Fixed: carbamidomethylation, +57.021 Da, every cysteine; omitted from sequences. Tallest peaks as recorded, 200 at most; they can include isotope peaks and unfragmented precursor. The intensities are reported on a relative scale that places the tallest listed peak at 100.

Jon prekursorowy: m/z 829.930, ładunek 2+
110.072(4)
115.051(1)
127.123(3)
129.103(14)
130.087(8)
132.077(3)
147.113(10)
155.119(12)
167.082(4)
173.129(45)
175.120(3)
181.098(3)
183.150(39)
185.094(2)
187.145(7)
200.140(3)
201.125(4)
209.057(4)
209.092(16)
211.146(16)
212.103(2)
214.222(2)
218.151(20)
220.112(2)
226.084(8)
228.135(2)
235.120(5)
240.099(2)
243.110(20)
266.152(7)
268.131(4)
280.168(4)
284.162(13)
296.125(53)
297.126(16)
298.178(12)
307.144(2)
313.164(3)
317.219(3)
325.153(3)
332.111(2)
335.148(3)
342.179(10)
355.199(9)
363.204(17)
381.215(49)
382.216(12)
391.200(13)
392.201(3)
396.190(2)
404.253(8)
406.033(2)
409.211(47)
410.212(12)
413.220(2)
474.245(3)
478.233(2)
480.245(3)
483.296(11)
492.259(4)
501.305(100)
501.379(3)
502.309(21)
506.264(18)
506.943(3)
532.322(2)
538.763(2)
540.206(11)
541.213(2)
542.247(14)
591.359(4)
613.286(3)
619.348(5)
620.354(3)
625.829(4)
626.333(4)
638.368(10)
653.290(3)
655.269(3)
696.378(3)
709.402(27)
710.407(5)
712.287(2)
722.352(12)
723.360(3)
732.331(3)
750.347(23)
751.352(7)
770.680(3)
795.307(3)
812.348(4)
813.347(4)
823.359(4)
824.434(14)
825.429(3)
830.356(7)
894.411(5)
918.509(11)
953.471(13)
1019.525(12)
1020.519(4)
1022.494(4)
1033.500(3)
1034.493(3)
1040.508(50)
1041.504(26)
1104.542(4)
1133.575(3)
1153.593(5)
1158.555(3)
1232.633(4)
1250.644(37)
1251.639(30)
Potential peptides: {"(-17.03)-QPSLPLSEDAHPSVAK": "firm, 99%"}
From protein: BAG family molecular chaperone regulator 5 (BAG5, Q9UL15)
Position in protein: 170-185
Protein's organism: Homo sapiens
Neutral mass: 1657.845 Da
Stretches of unproven order: Q1-P2
Marked peaks: {"110.072": "immonium H", "129.103": "y1-H2O", "130.087": "y1-NH3", "147.113": "y1", "167.082": "PS-H2O internal", "181.098": "a2", "183.150": "LP-CO internal", "185.094": "PS internal", "200.140": "y2-H2O", "201.125": "y2-NH3", "209.092": "b2", "211.146": "LP internal", "218.151": "y2", "235.120": "HP internal", "266.152": "PSV-H2O internal", "268.131": "a3", "280.168": "PSL-H2O internal", "284.162": "PSV internal", "296.125": "b3", "297.126": "b3 13C", "298.178": "PSL internal", "317.219": "y3", "332.111": "SED internal", "355.199": "PSVA internal", "381.215": "a4", "382.216": "a4 13C", "391.200": "b4-H2O", "392.201": "b4-H2O 13C", "404.253": "y4", "409.211": "b4", "410.212": "b4 13C", "483.296": "y5-H2O", "501.305": "y5", "502.309": "y5 13C", "506.264": "b5", "542.247": "PLSED internal", "613.286": "PLSEDA internal", "619.348": "b6", "620.354": "b6 13C", "625.829": "y12 2+", "626.333": "y12 2+ 13C", "638.368": "y6", "709.402": "y7", "710.407": "y7 13C", "824.434": "y8", "953.471": "y9", "1022.494": "y10-H2O", "1040.508": "y10", "1041.504": "y10 13C", "1153.593": "y11", "1158.555": "b11", "1232.633": "y12-H2O", "1250.644": "y12", "1251.639": "y12 13C"}

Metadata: Sample origin: Homo sapiens. Proteolysis was carried out with trypsin. The data were collected using HCD fragmentation.